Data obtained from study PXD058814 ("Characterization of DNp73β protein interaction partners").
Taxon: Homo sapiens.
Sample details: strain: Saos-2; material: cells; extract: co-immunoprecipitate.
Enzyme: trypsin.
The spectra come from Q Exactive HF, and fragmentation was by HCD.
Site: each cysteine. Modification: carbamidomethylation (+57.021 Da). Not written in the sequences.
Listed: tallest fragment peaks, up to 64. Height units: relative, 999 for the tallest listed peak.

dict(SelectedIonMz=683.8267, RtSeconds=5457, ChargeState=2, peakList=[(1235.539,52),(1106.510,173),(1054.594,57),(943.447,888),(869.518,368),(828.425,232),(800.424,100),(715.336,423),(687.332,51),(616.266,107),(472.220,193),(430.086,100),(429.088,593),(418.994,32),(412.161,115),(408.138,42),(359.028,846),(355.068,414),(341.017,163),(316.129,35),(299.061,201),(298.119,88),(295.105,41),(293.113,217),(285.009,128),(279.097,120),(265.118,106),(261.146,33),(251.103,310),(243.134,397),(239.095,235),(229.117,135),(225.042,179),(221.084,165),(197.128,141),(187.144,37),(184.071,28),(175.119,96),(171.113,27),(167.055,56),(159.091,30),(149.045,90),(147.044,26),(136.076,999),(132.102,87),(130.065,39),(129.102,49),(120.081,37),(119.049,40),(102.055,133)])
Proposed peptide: RAEDGSVIDYEL
Match confidence: 0.99
Next best: nothing close
PTMs: none; Calculated mass: 1365.6412 Da; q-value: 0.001; Neutral mass: 1365.639 Da; Termini: one end was not made by the enzyme
Peak identities:
| m/z | ion |
|---|---|
| 132.102 | y1 |
| 261.146 | y2 |
| 472.220 | b4 |
| 616.266 | b6 |
| 715.336 | b7 |
| 828.425 | b8 |
| 943.447 | b9 |
| 1106.510 | b10 |
| 1235.539 | b11 |
| 243.134 | y2-H2O |
| 800.424 | a8 |
| 408.138 | int(DYE) |
| 102.055 | E immonium |
| 136.076 | Y immonium |